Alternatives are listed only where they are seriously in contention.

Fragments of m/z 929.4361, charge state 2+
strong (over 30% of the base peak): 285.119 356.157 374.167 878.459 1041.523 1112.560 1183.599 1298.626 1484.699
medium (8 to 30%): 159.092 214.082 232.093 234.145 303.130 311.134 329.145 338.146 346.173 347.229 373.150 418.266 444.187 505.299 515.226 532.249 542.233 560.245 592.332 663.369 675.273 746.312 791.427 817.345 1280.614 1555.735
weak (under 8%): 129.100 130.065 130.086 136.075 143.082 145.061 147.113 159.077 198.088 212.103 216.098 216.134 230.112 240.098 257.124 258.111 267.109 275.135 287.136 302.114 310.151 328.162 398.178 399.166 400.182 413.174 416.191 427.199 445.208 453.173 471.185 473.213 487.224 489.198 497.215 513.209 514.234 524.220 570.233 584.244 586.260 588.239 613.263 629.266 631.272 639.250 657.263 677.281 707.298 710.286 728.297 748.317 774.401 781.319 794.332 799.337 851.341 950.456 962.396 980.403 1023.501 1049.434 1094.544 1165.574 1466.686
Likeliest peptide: SGSAAWDAAYSQASSALSK [0.99]
PTMs: none
Chemical formula: C79H120N22O30
Theoretical neutral mass: 1856.8541 Da
Error: +1.9 ppm
Fragment matches: [(130.086, "y1-NH3"), (136.075, "Imm-Y"), (143.082, "internal-AA"), (145.061, "b2"), (147.113, "y1"), (159.077, "internal-SA"), (159.092, "Imm-W"), (198.088, "internal-SQ-H2O"), (212.103, "internal-SAA-H2O"), (214.082, "b3-H2O"), (216.098, "internal-SQ"), (216.134, "y2-H2O"), (230.112, "internal-SAA"), (232.093, "b3"), (234.145, "y2"), (275.135, "a4"), (285.119, "b4-H2O"), (287.136, "internal-SQA"), (302.114, "internal-WD"), (303.130, "b4"), (346.173, "a5"), (347.229, "y3"), (356.157, "b5-H2O"), (373.150, "internal-AWD"), (374.167, "b5"), (416.191, "internal-SAAW"), (418.266, "y4"), (444.187, "internal-AAWD"), (505.299, "y5"), (532.249, "a6"), (542.233, "b6-H2O"), (560.245, "b6"), (592.332, "y6"), (657.263, "b7-H2O"), (663.369, "y7"), (675.273, "b7"), (728.297, "b8-H2O"), (746.312, "b8"), (774.401, "y8-NH3"), (791.427, "y8"), (799.337, "b9-H2O"), (817.345, "b9"), (878.459, "y9"), (962.396, "b10-H2O"), (980.403, "b10"), (1041.523, "y10"), (1049.434, "b11-H2O"), (1094.544, "y11-H2O"), (1112.560, "y11"), (1183.599, "y12"), (1280.614, "y13-H2O"), (1298.626, "y13"), (1466.686, "y14-H2O"), (1484.699, "y14"), (1555.735, "y15")]

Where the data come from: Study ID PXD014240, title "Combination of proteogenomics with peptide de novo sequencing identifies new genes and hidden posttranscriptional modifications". Organism(s): Sordaria macrospora. Conditions of this sample: strain: R19027 (wild type); genotype: wild type; genome: PRJNA391581; material: mycelium; time: 7 days; medium: BMM liquid medium; method: trypsin digestion, pH 8. Cleavage enzyme: trypsin.